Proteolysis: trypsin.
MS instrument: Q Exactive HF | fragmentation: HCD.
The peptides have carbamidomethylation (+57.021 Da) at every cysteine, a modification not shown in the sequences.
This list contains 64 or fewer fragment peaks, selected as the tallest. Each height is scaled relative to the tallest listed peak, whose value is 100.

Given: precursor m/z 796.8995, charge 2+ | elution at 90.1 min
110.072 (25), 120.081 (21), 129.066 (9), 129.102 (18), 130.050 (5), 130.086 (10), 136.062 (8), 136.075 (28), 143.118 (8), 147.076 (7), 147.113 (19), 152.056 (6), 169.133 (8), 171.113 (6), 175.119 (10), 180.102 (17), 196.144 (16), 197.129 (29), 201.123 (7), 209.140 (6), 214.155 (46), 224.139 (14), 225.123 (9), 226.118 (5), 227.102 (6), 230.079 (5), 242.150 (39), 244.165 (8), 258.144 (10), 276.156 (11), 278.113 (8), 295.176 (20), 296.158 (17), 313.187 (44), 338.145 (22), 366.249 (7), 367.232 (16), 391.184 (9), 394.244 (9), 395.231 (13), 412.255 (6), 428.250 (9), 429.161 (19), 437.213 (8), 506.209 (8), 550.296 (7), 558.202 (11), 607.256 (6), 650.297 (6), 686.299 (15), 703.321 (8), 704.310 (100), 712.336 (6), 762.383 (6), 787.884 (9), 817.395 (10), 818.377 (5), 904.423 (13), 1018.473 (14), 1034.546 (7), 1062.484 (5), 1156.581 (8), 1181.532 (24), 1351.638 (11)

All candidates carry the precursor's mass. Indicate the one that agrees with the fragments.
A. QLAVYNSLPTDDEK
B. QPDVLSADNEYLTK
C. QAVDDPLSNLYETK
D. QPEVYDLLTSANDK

Candidate A: QLAVYNSLPTDDEK.

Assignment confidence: confident, 99%
Marked peaks:
- y1, 147.113
- y2, 276.156
- y3, 391.184
- y4, 506.209
- y5, 607.256
- y6, 704.310
- y7, 817.395
- y8, 904.423
- y9, 1018.473
- y10, 1181.532
- y12, 1351.638
- b2, 242.150
- b3, 313.187
- b4, 412.255
- y1-18, 129.102
- y1-17, 130.086
- y2-18, 258.144
- y6-18, 686.299
- b2-18, 224.139
- b2-17, 225.123
- b3-18, 295.176
- b3-17, 296.158
- b4-18, 394.244
- b4-17, 395.231
- a2, 214.155
- precursor-18^2+, 787.884
- internal AV-28, 143.118
- internal AV, 171.113
- internal SL, 201.123
- internal YN, 278.113
- internal PTDD, 429.161
- internal PTDDE, 558.202
- immonium Y, 136.075